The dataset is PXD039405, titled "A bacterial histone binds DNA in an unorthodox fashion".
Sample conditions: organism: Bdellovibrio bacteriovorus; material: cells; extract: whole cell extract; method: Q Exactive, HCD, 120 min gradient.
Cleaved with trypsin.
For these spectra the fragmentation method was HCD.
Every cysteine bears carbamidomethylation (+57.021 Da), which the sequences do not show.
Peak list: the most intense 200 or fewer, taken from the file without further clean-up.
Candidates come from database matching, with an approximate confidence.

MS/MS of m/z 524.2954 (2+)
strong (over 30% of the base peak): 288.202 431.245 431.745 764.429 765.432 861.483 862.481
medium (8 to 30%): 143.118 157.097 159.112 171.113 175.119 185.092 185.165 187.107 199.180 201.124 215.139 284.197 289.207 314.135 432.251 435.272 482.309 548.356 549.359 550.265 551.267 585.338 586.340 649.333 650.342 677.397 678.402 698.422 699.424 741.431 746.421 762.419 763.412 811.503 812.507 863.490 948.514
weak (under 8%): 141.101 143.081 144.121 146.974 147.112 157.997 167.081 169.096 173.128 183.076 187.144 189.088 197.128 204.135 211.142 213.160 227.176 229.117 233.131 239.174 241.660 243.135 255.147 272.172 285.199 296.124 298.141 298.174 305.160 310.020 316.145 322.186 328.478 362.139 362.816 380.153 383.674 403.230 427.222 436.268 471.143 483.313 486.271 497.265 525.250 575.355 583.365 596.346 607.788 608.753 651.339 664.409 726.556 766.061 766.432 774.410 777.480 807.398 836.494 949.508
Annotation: [(175.12, "y1 +R"), (322.19, "y2 +F"), (435.27, "y3 +L"), (548.36, "y4 +L"), (677.40, "y5 +E"), (764.43, "y6 +S"), (861.48, "y7 +P"), (431.25, "y7++"), (948.51, "y8 +S"), (187.11, "b2 +VS"), (305.16, "y2-NH3"), (746.42, "y6-H2O"), (169.10, "b2-H2O"), (159.11, "a2"), (157.10, "int. SP-CO"), (167.08, "int. SP-H2O"), (185.09, "int. SP"), (199.18, "int. LL-CO"), (215.14, "int. EL-CO"), (227.18, "int. LL"), (243.14, "int. EL"), (296.12, "int. PSE-H2O"), (314.14, "int. PSE"), (431.75, "y7++ isotope"), (432.25, "y7++ 2nd isotope"), (549.36, "y4 isotope"), (678.40, "y5 isotope"), (765.43, "y6 isotope"), (766.43, "y6 2nd isotope"), (862.48, "y7 isotope"), (863.49, "y7 2nd isotope")]
Candidates, best first: {"VSPSELLFR": "very strong"}
Modified residues: none | Chemical formula: C48H78N12O14 | Explained intensity: 55% | Bond coverage: 8 of 8 | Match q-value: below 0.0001 | Order not fixed by the main ion series: none
Likely co-fragmented peptide: GLLLVM(ox)DIR, 2+, precursor 523.31. Ions: b2 171.11, b3 284.20, y2 288.20, y3 403.23, y4 550.27, y5 649.33, y6 762.42